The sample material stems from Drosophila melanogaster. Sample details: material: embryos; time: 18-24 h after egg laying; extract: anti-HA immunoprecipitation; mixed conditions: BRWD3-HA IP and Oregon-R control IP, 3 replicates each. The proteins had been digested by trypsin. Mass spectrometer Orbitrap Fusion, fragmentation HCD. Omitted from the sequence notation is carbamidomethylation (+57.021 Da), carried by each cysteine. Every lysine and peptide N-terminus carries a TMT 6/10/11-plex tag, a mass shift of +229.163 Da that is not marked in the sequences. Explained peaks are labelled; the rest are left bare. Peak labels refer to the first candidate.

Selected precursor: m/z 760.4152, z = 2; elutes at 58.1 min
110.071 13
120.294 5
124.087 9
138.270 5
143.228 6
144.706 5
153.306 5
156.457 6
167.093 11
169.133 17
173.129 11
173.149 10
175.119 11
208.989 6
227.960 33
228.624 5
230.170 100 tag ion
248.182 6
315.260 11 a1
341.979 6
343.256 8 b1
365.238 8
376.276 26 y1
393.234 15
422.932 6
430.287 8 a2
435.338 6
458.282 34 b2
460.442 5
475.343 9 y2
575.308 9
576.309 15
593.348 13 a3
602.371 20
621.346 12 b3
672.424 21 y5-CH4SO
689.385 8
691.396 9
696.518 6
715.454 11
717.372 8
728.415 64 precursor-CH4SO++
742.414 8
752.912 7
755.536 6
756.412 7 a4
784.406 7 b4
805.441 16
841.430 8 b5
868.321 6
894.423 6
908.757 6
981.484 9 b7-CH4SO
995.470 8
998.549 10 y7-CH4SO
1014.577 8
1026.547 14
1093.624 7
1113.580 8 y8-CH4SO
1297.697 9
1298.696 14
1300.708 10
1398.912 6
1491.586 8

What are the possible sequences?
IDYYGGM[Oxidation]VK
Confidence: confident, 99%
Other possibilities: none

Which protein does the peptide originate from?
26-29kD-proteinase (CtsK1, Q9V3U6), residues 59 to 67.

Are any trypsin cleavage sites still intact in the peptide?
None present.

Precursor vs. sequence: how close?
The error is 0.0 ppm relative to the theoretical m/z of 760.4152.

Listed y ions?
y1 and y2.